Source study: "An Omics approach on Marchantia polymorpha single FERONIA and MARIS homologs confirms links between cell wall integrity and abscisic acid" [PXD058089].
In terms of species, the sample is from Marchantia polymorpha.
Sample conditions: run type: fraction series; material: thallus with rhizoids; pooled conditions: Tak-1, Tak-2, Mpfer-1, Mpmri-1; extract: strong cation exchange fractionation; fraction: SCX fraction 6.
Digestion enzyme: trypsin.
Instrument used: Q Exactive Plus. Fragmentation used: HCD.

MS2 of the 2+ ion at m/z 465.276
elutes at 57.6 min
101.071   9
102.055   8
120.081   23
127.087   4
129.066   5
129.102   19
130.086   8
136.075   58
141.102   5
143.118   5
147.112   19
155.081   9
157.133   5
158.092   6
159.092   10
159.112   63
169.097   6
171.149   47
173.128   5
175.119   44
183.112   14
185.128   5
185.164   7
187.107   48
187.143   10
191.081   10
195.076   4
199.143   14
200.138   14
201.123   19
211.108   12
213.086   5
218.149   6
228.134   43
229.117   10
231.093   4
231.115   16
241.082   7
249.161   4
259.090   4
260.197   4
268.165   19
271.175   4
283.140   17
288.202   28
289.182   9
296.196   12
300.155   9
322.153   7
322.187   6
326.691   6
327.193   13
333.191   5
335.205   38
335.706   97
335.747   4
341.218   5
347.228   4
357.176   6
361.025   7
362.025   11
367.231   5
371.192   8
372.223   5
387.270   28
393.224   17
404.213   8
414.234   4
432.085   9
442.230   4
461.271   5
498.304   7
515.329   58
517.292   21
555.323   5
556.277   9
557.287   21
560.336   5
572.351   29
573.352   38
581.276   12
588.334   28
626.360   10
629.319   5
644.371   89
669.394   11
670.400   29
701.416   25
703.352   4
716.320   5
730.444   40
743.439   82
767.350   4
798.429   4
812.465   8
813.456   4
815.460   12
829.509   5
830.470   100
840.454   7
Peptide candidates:
* VSVEQVLR: very high, 99%
Modified residues: none | Molecular formula: C40H72N12O13 | Explained intensity: 37% | Bonds covered: 7 of 7 | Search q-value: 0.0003 | Order not fixed by the main ion series: none
Peaks accounted for:
101.071	imm Q
102.055	imm E
158.092	y1-NH3
159.112	a2
169.097	b2-H2O
175.119	y1
187.107	b2
268.165	b3-H2O
271.175	y2-NH3
288.202	y2
341.218	QVL internal
357.176	VEQ internal
372.223	y6++
387.270	y3
498.304	y4-NH3
515.329	y4
626.360	y5-H2O
644.371	y5
743.439	y6
812.465	y7-H2O
830.470	y7
Probably co-isolated: VVGLVNSLK, 2+, precursor 464.80. Ions: y1 147.112, b2 199.143, y2 260.197, y3 347.228, y4 461.271, y5 560.336, b7 669.394, y7 730.444, y8 829.509